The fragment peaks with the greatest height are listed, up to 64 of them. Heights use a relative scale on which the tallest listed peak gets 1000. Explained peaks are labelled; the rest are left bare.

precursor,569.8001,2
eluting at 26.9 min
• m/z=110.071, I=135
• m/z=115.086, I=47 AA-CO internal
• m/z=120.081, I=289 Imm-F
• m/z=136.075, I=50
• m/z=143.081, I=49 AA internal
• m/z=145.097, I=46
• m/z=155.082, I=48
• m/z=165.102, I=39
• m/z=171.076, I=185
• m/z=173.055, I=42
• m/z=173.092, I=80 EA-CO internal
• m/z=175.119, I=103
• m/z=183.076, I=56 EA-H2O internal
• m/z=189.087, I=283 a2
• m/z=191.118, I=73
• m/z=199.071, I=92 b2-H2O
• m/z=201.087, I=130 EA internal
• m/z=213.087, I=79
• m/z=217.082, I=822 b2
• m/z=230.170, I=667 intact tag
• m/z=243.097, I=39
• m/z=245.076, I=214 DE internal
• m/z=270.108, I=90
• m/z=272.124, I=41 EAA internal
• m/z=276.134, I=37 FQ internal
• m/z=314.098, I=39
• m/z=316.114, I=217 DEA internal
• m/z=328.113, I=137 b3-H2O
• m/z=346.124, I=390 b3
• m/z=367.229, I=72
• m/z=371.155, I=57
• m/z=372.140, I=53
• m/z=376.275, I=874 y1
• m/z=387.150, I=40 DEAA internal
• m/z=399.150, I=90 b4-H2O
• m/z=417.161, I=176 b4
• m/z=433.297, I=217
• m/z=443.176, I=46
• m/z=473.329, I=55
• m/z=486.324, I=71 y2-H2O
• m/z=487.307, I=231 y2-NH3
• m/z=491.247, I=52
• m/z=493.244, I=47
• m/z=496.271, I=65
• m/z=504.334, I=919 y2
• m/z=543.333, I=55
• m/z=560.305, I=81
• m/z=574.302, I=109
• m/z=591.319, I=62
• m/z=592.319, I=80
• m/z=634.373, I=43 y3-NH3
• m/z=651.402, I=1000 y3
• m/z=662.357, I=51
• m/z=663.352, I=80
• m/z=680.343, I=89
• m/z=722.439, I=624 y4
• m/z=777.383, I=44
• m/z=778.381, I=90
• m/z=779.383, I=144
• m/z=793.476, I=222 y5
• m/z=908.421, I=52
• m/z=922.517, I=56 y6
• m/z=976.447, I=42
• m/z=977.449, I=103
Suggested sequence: TDEAAFQK(tmt)
Chance of being right: 0.99
PTMs: a TMT 6/10/11-plex tag on K8
Calculated monoisotopic mass: 1137.5869 Da
Bonds covered: 6 of 7
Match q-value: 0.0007
Protein: Protein S100-A4 (S100a4, P07091)
Measured neutral mass: 1137.586 Da
Residues whose order the peaks leave open: T1-D2

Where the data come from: This sample is of Mus musculus origin. Proteolytic enzyme: trypsin. Measured on Orbitrap Exploris 240 (HCD).